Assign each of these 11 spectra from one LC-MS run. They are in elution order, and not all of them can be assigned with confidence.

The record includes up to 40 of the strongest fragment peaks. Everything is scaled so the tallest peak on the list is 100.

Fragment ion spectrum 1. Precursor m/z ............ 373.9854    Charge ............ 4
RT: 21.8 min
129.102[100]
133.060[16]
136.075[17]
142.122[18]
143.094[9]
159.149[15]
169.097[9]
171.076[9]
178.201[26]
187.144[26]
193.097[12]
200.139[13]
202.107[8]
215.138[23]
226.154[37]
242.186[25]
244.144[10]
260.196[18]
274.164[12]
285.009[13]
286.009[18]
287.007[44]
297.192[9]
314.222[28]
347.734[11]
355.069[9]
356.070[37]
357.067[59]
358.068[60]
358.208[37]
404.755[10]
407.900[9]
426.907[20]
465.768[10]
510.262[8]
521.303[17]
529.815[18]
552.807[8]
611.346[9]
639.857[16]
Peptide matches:
#1 ITPAKIVGKNIPKN | tentative
Fragment ions:
y3+: 358.208
a2+: 187.144
b2+: 215.138
y1+: 133.060

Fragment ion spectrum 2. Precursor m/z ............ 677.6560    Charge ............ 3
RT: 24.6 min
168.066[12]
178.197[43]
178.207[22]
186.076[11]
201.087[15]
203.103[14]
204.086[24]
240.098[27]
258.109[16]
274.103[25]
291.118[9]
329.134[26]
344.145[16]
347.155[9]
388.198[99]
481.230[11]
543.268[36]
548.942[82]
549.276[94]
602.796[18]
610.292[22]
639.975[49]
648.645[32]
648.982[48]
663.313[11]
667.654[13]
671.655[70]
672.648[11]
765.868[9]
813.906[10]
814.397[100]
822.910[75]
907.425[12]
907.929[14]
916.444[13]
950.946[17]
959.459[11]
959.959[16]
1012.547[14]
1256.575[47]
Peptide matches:
#1 (+42.01)-ASGEPTLERSGEMRERPS | fairly confident
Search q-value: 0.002
Fragment ions:
y14-NH3++: 814.397
y6++: 388.198
y14++: 822.910
p-H2O+++: 671.655
y17+++: 639.975
b12+: 1256.575
b3-H2O+: 240.098
int. SGE: 274.103
y10++: 602.796
y17-NH3++: 950.946
y17++ 13C: 959.959
b3+: 258.109
b2+: 201.087
y16-NH3++ 13C: 907.929
y2+: 203.103
y16-NH3++: 907.425
y17++: 959.459
y8++: 481.230
y14-H2O++: 813.906
y13-NH3++: 765.868

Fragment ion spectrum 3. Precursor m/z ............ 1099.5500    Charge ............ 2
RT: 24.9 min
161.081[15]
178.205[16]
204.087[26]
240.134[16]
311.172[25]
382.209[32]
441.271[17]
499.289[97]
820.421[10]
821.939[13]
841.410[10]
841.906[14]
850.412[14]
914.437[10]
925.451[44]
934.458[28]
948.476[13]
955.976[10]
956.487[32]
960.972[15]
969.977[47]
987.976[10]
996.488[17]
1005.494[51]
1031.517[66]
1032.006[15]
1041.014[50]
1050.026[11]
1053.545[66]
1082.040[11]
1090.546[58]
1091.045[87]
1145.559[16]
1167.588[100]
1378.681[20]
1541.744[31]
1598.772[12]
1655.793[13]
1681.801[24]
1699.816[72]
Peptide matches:
#1 ANTPGDRNVKNPNYGTPAAAAV | confident
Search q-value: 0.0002
Fragment ions:
b11+: 1167.588
y6+: 499.289
p-NH3++: 1091.045
b16+: 1699.816
y11+: 1031.517
b10+: 1053.545
p-H2O++: 1090.546
b20++: 1005.494
b21++: 1041.014
b19++: 969.977
b9+: 925.451
y19++: 956.487
int. PAAAA: 382.209
b14+: 1541.744
y10+: 934.458
int. PAAA: 311.172
b16-H2O+: 1681.801
b13+: 1378.681
b20-H2O++: 996.488
y12+: 1145.559
int. PAA: 240.134
b21-H2O++: 1032.006
b19-H2O++: 960.972
b16-NH3++: 841.906
b16++: 850.412
y16++: 821.939
b15+: 1598.772
y9+: 820.421
b16-H2O++: 841.410

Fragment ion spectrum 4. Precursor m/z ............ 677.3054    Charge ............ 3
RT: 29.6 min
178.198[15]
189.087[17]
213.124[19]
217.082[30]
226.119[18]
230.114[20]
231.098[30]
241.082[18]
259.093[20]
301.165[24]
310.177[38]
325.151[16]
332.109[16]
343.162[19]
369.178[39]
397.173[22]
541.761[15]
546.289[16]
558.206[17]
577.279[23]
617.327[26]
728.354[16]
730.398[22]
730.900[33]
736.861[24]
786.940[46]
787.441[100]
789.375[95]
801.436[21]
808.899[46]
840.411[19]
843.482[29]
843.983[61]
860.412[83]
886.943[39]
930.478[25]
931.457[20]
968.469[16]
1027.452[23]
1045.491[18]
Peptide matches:
#1 SEDPEPQTSEETIDEPVK | fairly confident
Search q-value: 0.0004
Fragment ions:
b2+: 217.082
y8+: 930.478
y13++: 736.861
y7+: 801.436
a2+: 189.087
b5+: 558.206
b3+: 332.109
y13-NH3++: 728.354

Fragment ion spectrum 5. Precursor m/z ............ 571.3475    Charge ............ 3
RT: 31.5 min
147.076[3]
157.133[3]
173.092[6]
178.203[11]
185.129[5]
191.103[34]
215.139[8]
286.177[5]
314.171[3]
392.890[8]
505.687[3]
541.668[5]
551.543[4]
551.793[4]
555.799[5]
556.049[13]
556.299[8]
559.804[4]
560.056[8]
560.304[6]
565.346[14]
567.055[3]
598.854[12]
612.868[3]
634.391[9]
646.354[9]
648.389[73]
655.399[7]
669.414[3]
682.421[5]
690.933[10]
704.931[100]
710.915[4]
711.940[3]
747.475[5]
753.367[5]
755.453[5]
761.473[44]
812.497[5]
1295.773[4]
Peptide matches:
#1 LAEKKIKEAGGAVILTA | tentative
#2 LAEKKLKEAGGAVILTA | tentative
The I/L forms fit the peaks equally well.
Fragment ions (first sequence):
b14++: 704.931
b13++: 648.389
b15++: 761.473
y2+: 191.103
p-H2O+++: 565.346
b12++: 598.854
y14-H2O++: 690.933
int. LT: 215.139
y2-H2O+: 173.092
y15-H2O++: 755.453
a3+: 286.177
b2+: 185.129
b13+: 1295.773
a2+: 157.133
b3+: 314.171

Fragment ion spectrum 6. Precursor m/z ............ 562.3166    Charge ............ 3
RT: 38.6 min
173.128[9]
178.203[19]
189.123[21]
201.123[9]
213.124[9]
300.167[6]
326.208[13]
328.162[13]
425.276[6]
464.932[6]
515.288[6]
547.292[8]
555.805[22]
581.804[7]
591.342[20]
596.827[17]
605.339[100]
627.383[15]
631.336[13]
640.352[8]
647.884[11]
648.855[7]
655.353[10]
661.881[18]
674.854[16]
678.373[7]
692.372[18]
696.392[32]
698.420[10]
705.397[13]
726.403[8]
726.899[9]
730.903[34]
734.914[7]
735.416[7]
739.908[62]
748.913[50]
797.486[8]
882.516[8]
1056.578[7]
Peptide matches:
#1 GSGPRVTKVGGNVISSLG | fairly confident
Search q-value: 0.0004
Fragment ions:
b13++: 605.339
b16-H2O++: 739.908
b16++: 748.913
b15-H2O++: 696.392
b12++: 555.805
y2+: 189.123
b14++: 661.881
b13-NH3++: 596.827
int. VGGN: 328.162
b15++: 705.397
b7+: 655.353
int. VT: 201.123
int. VT-CO: 173.128
b9+: 882.516
b12-NH3++: 547.292

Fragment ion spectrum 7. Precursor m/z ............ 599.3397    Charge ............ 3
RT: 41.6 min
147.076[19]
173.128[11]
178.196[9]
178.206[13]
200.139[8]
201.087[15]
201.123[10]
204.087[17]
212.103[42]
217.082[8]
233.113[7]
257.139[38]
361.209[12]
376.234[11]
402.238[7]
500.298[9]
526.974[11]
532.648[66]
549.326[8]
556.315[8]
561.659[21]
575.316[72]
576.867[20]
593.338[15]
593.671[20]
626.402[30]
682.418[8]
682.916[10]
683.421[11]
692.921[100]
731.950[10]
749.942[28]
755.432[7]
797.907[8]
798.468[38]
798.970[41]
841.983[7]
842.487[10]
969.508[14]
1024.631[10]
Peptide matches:
#1 (+42.01)-ASPNPSLRKPVFVKVD | fairly confident
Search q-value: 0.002
Fragment ions:
y12++: 692.921
y14+++: 532.648
y14++ 13C: 798.970
y14++: 798.468
y13++: 749.942
y15+++: 561.659
p-NH3+++: 593.671
p-H2O+++: 593.338
b2+: 201.087
y3+: 361.209
y15++ 13C: 842.487
y13+++: 500.298
y15++: 841.983
y7++: 402.238
y2+: 233.113

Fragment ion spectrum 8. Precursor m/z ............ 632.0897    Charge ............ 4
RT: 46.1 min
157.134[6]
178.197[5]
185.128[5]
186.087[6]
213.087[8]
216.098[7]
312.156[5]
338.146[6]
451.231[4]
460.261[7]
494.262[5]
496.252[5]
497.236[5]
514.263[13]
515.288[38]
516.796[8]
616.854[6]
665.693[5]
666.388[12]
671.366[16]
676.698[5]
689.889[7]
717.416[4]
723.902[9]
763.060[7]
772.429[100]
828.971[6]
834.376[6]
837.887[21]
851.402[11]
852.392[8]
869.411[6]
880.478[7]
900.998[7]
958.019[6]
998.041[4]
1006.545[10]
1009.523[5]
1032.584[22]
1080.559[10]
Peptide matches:
#1 ANTNLPNGSLPDVSLPEKKAGQKF | fairly confident
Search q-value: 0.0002
Fragment ions:
y14++: 772.429
y14+++: 515.288
y9+: 1032.584
y19+++: 671.366
b5+: 514.263
y12++: 666.388
b9-H2O+: 851.402
y19++: 1006.545
y13++: 723.902
b9-NH3+: 852.392
int. PD: 213.087
y9++: 516.796
int. NT: 216.098
y17++: 900.998
b9+: 869.411
y18++: 958.019
y11++: 616.854
y15++: 828.971
b2+: 186.087
int. PDV: 312.156
b5-NH3+: 497.236
b5-H2O+: 496.252
y19-NH3++: 998.041

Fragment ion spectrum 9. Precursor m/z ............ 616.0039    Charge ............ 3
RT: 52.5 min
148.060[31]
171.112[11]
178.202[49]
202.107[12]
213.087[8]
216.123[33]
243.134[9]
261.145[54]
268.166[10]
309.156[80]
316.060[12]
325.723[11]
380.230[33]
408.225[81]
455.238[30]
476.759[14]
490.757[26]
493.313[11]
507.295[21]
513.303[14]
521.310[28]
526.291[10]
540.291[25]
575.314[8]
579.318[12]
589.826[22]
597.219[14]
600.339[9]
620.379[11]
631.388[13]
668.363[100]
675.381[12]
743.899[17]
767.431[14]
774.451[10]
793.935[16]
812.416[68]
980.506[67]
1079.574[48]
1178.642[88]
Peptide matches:
#1 VADKVSPDPAVVPPNVLE | confident
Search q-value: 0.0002
Fragment ions:
y6+: 668.363
b12+: 1178.642
int. VPPN: 408.225
int. PPN: 309.156
b8+: 812.416
b10+: 980.506
y2+: 261.145
b11+: 1079.574
y1+: 148.060
b9++: 455.238
int. PPNVL: 521.310
b10++: 490.757
b11++: 540.291
b12++: 589.826
b15++: 743.899
b5+: 513.303
y7+: 767.431
int. PDPAVV: 579.318
b2+: 171.112
int. PAV: 268.166
b6+: 600.339
y2-H2O+: 243.134
int. PD: 213.087

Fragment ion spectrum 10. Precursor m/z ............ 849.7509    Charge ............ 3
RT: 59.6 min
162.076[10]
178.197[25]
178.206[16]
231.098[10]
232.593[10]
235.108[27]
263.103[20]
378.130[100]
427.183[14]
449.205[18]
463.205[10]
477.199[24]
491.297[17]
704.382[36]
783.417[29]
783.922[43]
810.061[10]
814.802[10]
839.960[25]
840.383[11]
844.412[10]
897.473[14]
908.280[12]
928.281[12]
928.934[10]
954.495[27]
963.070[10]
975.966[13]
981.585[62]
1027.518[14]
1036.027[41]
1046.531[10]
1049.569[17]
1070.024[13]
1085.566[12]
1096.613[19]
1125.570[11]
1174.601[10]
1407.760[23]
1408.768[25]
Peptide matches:
#1 DFDVYNDLGTPDVDPKNVRPTLG | fairly confident
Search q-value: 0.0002
Fragment ions:
b3+: 378.130
y9+: 981.585
y15++ 13C: 783.922
y19++: 1036.027
y13++: 704.382
y15++: 783.417
a2+: 235.108
y18++: 954.495
y16++: 839.960
y13+ 13C: 1408.768
b4+: 477.199
y13+: 1407.760
b2+: 263.103
y10+: 1096.613
a4+: 449.205
y9++: 491.297
y17++: 897.473
int. PDVD: 427.183
y19-NH3++: 1027.518
y20++: 1085.566

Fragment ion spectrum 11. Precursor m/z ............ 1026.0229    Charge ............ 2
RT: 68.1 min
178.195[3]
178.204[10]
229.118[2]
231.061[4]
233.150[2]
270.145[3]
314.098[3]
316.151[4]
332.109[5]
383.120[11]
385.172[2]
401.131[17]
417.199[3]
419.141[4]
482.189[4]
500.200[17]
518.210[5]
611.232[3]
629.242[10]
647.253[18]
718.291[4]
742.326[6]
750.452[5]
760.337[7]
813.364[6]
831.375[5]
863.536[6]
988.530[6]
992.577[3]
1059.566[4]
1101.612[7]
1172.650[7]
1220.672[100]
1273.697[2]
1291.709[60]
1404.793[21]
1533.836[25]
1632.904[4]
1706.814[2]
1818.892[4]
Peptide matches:
#1 DDTSVEIAPMEIRTFLIT | confident
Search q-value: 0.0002
Fragment ions:
y10+: 1220.672
y11+: 1291.709
y13+: 1533.836
y12+: 1404.793
b6+: 647.253
b5-H2O+: 500.200
b4-H2O+: 401.131
b6-H2O+: 629.242
b7+: 760.337
b7-H2O+: 742.326
b8-H2O+: 813.364
y7+: 863.536
b3+: 332.109
y6+: 750.452
b5+: 518.210
b8+: 831.375
b16+: 1818.892
y14+: 1632.904
b4+: 419.141
b2+: 231.061
int. SVE: 316.151
y8+: 992.577
int. TSVE: 417.199
b3-H2O+: 314.098
int. VE: 229.118
y11-H2O+: 1273.697
y2+: 233.150

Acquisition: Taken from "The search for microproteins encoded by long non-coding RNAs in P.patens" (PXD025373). The analysed material came from Physcomitrium patens. Endogenous peptide extraction as described previously; LC-MS/MS on a Q Exactive HF. Experimental condition: material: gametophore; extract: endogenous peptides. No digest: the peptides were measured without adding a protease. Mass spectrometer Q Exactive HF, fragmentation HCD.